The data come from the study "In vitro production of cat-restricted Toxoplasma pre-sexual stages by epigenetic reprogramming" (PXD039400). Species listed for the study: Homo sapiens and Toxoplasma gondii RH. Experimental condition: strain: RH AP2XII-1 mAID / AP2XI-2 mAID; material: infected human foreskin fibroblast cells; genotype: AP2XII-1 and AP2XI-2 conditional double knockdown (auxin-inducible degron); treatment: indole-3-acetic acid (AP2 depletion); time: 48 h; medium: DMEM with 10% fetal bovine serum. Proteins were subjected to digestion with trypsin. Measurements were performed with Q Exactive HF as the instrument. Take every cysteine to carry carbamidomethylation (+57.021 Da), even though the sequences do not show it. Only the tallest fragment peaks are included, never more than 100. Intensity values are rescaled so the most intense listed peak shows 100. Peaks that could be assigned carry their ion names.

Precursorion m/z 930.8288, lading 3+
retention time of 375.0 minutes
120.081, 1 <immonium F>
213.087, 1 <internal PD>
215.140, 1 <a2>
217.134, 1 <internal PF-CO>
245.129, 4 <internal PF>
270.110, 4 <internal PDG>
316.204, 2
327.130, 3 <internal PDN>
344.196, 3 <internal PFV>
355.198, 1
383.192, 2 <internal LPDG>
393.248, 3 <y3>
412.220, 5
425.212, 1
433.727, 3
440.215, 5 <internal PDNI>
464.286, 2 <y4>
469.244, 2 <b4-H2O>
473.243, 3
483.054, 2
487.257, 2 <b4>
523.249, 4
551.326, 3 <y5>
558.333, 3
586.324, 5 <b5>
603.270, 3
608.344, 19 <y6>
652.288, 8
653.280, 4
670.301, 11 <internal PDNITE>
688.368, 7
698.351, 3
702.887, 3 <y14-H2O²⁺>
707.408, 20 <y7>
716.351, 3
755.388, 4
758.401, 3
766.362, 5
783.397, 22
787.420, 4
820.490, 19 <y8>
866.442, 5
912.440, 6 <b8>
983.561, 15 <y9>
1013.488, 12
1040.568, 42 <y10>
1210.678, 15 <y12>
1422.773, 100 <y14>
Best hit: ELPFVPDNITELPDGLGYLVGSAFVK (0.99)
PTMs: none; Formula: C131H200N28O39; Calculated monoisotopic mass: 2789.4527 Da; Share of listed intensity explained: 73%; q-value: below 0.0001; Source protein: Strictosidine synthase domain-containing protein (BN1205_083340, B9QE17); Protein positions: 296-321; Taxon: Toxoplasma gondii; Neutral mass: 2789.465 Da